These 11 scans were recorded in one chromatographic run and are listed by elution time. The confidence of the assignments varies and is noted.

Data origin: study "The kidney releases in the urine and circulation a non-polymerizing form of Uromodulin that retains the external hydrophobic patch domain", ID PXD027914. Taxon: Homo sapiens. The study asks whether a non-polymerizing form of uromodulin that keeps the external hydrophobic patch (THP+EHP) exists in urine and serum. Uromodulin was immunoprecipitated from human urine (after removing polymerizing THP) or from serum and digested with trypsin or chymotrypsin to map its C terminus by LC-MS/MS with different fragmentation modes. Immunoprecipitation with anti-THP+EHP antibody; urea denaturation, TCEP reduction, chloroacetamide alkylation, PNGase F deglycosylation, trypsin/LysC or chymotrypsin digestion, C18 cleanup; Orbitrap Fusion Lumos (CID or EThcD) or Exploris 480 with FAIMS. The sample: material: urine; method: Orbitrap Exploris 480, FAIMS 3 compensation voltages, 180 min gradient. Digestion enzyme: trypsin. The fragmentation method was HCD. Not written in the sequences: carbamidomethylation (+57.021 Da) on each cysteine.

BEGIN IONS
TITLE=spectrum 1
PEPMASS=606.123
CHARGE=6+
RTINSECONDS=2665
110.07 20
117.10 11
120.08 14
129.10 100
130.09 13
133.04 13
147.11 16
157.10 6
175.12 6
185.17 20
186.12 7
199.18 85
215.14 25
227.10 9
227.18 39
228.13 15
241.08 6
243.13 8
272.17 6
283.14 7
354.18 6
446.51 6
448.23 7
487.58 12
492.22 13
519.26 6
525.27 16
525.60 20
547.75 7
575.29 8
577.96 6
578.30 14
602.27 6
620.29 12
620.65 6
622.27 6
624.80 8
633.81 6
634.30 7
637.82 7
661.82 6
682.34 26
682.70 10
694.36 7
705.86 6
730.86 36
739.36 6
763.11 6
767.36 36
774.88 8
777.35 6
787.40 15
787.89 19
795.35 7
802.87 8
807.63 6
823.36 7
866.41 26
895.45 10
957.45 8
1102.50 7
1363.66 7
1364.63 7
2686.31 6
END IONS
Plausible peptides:
1. LLVQECM[Oxidation]VHDCADGKKPSSPPEELKFQCGQK 0.90
Assigned peaks:
H immonium: 110.07
F immonium: 120.08
y_1-H2O: 129.10
y_1-NH3: 130.09
C(cam) immonium: 133.04
y_1: 147.11
internal-GK: 186.12
a_2: 199.18
internal-EL-CO: 215.14
internal-PE: 227.10
b_2: 227.18
internal-VQ: 228.13
internal-EL: 243.13
y_7^2+: 448.23
y_12^3+: 487.58
y_4: 492.22
y_15^3+: 577.96
y_5: 620.29
y_16^3+: 620.65
y_10-H2O^2+: 624.80
y_10^2+: 633.81
b_16^3+: 634.30
y_11^2+: 682.34
y_12^2+: 730.86
y_6: 767.36
y_15^2+: 866.41
y_7: 895.45
y_11: 1363.66

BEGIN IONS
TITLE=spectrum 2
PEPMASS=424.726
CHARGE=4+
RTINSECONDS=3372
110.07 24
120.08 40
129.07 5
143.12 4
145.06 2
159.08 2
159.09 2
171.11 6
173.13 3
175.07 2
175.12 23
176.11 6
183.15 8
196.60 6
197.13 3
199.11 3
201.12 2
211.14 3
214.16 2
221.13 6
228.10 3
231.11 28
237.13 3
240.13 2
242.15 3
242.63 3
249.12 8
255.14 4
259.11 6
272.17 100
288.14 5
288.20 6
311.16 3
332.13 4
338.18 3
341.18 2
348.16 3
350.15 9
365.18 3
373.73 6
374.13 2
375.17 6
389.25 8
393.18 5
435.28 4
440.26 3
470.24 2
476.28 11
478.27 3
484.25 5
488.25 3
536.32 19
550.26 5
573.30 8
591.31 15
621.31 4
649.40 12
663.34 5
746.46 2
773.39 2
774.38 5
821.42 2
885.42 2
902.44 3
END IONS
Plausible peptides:
1. FTGSLQQLTVHPDPR 0.99
Assigned peaks:
H immonium: 110.07
F immonium: 120.08
internal-GS: 145.06
internal-TG: 159.08
internal-SL-CO: 173.13
y_1: 175.12
internal-SL: 201.12
internal-LQ-CO: 214.16
a_2: 221.13
b_2-H2O: 231.11
internal-VH: 237.13
internal-LQ: 242.15
y_4^2+: 242.63
b_2: 249.12
y_2-NH3: 255.14
y_2: 272.17
b_3-H2O: 288.14
y_5^2+: 311.16
internal-TVH: 338.18
internal-HPD: 350.15
a_4: 365.18
b_4-H2O: 375.17
b_4: 393.18
y_4: 484.25
b_5-H2O: 488.25
y_5: 621.31
y_7: 821.42

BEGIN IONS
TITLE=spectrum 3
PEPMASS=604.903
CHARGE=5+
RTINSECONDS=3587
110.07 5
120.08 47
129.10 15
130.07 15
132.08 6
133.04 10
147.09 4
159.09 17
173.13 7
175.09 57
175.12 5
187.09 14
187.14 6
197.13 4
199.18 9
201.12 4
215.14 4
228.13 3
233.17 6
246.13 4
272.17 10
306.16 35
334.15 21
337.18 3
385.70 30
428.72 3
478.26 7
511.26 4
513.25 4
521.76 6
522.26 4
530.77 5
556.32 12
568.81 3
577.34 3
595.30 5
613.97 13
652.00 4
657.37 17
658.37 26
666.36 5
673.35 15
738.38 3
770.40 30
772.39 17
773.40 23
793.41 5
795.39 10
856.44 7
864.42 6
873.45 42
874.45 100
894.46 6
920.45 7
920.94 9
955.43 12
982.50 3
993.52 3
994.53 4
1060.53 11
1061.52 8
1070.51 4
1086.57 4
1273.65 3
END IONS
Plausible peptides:
1. LIGHSSAECILSGNTAHWSTKPPICQR 0.90
Assigned peaks:
H immonium: 110.07
C(cam) immonium: 133.04
W immonium: 159.09
y_1: 175.12
a_2: 199.18
y_5^2+: 337.18
y_6^2+: 385.70
y_16^3+: 613.97
b_7: 666.36
y_5: 673.35
y_6: 770.40
y_16^2+: 920.45
b_9: 955.43
y_9: 1086.57

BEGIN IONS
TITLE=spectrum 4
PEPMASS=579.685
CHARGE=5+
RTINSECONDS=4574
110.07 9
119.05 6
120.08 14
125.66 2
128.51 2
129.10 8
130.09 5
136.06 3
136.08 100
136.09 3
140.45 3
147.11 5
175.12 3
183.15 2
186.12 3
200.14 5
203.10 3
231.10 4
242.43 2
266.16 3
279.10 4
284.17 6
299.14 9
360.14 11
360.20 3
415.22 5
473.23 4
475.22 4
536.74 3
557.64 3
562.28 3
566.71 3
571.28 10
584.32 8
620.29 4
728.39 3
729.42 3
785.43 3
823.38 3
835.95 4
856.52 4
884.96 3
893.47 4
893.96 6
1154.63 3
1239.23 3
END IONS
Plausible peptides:
1. TEEIFYYYDTNTGKEGKLDIVMHK 0.90
Assigned peaks:
H immonium: 110.07
F immonium: 120.08
y_1-H2O: 129.10
y_1-NH3: 130.09
Y immonium: 136.08
y_1: 147.11
internal-GK: 186.12
a_2: 203.10
b_2: 231.10
y_2-H2O: 266.16
internal-YD: 279.10
y_2: 284.17
b_3: 360.14
y_3: 415.22
b_4: 473.23
y_15^3+: 557.64
b_5: 620.29
y_13^2+: 728.39
y_14^2+: 785.43
y_15^2+: 835.95
y_16-NH3^2+: 884.96
y_16^2+: 893.47

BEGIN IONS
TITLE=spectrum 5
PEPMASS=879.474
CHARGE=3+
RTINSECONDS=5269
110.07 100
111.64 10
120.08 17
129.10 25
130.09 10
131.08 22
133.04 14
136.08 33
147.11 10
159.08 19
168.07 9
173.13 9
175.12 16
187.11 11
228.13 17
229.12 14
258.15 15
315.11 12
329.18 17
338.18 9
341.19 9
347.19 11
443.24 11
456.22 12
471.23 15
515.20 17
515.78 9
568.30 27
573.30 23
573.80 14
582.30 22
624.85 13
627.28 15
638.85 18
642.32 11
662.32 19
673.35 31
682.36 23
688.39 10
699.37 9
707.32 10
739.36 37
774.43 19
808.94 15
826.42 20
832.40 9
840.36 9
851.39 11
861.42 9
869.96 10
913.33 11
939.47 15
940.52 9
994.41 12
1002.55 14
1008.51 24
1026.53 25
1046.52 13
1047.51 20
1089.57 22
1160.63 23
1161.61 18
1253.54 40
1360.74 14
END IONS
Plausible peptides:
1. YGLHNIQISHLSIASSQVELVEAK 0.99
Assigned peaks:
H immonium: 110.07
y_1-H2O: 129.10
y_1-NH3: 130.09
internal-AS-CO: 131.08
Y immonium: 136.08
y_1: 147.11
internal-AS: 159.08
internal-NI: 228.13
internal-VE: 229.12
y_3-H2O: 329.18
internal-ISH: 338.18
y_3: 347.19
b_4: 471.23
b_10-H2O^2+: 573.30
b_10-NH3^2+: 573.80
b_10^2+: 582.30
b_11^2+: 638.85
b_12-H2O^2+: 673.35
b_12^2+: 682.36
y_6: 688.39
b_14^2+: 774.43
b_15-H2O^2+: 808.94
b_7: 826.42
y_9: 1002.55
b_9-H2O: 1008.51
b_9: 1026.53
y_10: 1089.57
y_11: 1160.63
y_13: 1360.74

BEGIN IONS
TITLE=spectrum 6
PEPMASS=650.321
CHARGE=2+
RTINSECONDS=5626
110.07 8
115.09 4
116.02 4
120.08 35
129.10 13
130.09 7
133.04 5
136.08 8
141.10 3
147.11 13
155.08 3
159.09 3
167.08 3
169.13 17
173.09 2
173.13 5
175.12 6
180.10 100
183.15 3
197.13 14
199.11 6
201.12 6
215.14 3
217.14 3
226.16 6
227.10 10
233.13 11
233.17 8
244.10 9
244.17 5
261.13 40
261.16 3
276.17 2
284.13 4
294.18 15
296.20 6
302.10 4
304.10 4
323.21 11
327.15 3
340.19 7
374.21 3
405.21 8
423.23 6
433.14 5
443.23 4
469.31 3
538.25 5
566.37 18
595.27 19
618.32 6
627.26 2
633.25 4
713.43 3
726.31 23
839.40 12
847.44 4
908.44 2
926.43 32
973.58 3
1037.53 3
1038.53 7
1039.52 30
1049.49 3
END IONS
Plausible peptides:
1. LM[Oxidation]LSLMGDEFK 0.99
Assigned peaks:
F immonium: 120.08
y_1-H2O: 129.10
y_1-NH3: 130.09
y_1: 147.11
internal-LS-CO: 173.13
b_2-CH4SO: 197.13
internal-LS: 201.12
a_2: 233.13
b_2: 261.13
y_2-H2O: 276.17
y_2: 294.18
internal-GDE: 302.10
internal-MGD: 304.10
b_3: 374.21
y_3-H2O: 405.21
y_3: 423.23
internal-MGDE: 433.14
b_4-H2O: 443.23
y_4: 538.25
y_5: 595.27
parent-CH4SO^2+: 618.32
y_6: 726.31
y_7: 839.40
y_8: 926.43
y_9: 1039.52

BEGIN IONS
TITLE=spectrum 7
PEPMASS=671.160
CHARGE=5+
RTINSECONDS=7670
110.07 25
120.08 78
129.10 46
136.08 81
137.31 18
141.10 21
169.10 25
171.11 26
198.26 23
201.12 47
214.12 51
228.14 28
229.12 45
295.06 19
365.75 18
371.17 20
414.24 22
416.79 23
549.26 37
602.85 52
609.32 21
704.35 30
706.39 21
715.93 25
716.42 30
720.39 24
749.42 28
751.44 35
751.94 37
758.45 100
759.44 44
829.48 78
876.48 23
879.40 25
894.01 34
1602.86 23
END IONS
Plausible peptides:
1. DIIPHPSYLQEGSQGDIALLQLSRPITFSR 0.60
Assigned peaks:
H immonium: 110.07
F immonium: 120.08
Y immonium: 136.08
a_2: 201.12
b_2: 229.12
y_10^2+: 602.85
y_12^2+: 715.93
y_6: 720.39
y_13^2+: 751.44
y_13^2+ M+1: 751.94
y_16^2+: 894.01

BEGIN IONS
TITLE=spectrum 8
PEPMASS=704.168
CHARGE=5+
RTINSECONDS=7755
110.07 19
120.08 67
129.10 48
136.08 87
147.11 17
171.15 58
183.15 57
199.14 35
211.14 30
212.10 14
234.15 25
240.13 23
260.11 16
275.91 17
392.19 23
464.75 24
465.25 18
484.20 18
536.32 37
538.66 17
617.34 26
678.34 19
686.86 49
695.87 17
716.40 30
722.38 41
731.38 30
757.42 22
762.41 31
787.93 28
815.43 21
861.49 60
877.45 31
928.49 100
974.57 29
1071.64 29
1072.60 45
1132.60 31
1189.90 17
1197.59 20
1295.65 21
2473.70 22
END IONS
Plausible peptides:
1. VVYKVPEEQPPNTLIGSLAADYGFPDVGHLYK 0.60
Assigned peaks:
H immonium: 110.07
F immonium: 120.08
y_1-H2O: 129.10
Y immonium: 136.08
y_1: 147.11
a_2: 171.15
b_2: 199.14
y_8^2+: 464.75
y_5: 617.34
y_6: 716.40
y_8: 928.49
y_10: 1132.60
y_11: 1295.65

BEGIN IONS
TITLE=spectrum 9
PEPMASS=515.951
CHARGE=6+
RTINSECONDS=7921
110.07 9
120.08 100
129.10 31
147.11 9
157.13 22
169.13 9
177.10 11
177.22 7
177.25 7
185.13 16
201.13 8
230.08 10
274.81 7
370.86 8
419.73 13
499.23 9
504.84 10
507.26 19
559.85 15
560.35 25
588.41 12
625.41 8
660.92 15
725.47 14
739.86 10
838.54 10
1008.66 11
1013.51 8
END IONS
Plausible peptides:
1. IADSKDHVFPVNDGFQALQGIIHSILKK 0.90
Assigned peaks:
H immonium: 110.07
F immonium: 120.08
y_1-H2O: 129.10
y_1: 147.11
a_2: 157.13
b_2: 185.13
internal-ND: 230.08
b_10^3+: 370.86
internal-DHVF: 499.23
y_9^2+: 504.84
b_9^2+: 507.26
y_10-H2O^2+: 559.85
y_10-NH3^2+: 560.35
y_5: 588.41
y_11^2+: 625.41
y_12^2+: 660.92
y_6: 725.47
y_7: 838.54
y_9: 1008.66
b_9: 1013.51

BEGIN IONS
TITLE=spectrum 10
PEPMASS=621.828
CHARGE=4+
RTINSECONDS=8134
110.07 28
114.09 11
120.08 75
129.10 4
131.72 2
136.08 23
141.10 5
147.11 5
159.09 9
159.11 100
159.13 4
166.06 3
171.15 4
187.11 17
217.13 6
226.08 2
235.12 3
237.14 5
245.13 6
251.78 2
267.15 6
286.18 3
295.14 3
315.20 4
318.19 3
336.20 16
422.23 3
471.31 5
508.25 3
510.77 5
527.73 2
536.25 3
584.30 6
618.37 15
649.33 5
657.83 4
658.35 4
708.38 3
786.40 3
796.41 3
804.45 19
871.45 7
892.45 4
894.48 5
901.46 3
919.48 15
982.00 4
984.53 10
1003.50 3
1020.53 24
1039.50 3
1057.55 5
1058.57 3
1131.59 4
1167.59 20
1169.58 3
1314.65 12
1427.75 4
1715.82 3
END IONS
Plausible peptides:
1. SVVVHPFAGYLFFTDWFRPAK 0.99
Assigned peaks:
H immonium: 110.07
F immonium: 120.08
y_1-H2O: 129.10
Y immonium: 136.08
y_1: 147.11
W immonium: 159.09
a_2: 159.11
b_2: 187.11
internal-PF-CO: 217.13
internal-HP: 235.12
internal-VH: 237.14
internal-PF: 245.13
internal-FF-CO: 267.15
b_3: 286.18
internal-FF: 295.14
y_3: 315.20
internal-VVH: 336.20
y_4: 471.31
y_8^2+: 510.77
internal-PFAGY: 536.25
y_9^2+: 584.30
y_5: 618.37
internal-PFAGYL: 649.33
y_10^2+: 657.83
y_6: 804.45
b_9: 894.48
y_7-H2O: 901.46
y_7: 919.48
y_16^2+: 982.00
y_8-NH3: 1003.50
y_8: 1020.53
b_10: 1057.55
y_9: 1167.59
b_20^2+: 1169.58
y_10: 1314.65
y_11: 1427.75

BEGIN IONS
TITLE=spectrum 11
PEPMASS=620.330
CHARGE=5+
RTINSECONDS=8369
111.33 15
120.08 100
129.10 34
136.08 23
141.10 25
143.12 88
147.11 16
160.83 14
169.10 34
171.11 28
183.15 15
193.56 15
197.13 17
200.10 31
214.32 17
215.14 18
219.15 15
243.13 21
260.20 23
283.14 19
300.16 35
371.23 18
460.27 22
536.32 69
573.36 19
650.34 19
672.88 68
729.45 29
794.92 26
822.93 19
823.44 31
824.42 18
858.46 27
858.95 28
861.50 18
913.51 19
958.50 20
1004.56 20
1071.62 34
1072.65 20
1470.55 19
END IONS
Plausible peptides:
1. GLELEPGAGLFVAQAGGADPDKFQGVIAELK 0.90
Assigned peaks:
F immonium: 120.08
y_1-H2O: 129.10
a_2: 143.12
y_1: 147.11
b_2: 171.11
internal-AQ: 200.10
internal-LE-CO: 215.14
internal-LE: 243.13
y_2: 260.20
internal-PGAG: 283.14
b_3: 300.16
y_3-H2O: 371.23
y_4: 460.27
y_5: 573.36
y_12^2+: 672.88
y_7: 729.45
y_16^2+: 822.93
b_9: 824.42
y_17^2+: 858.46
y_9: 1004.56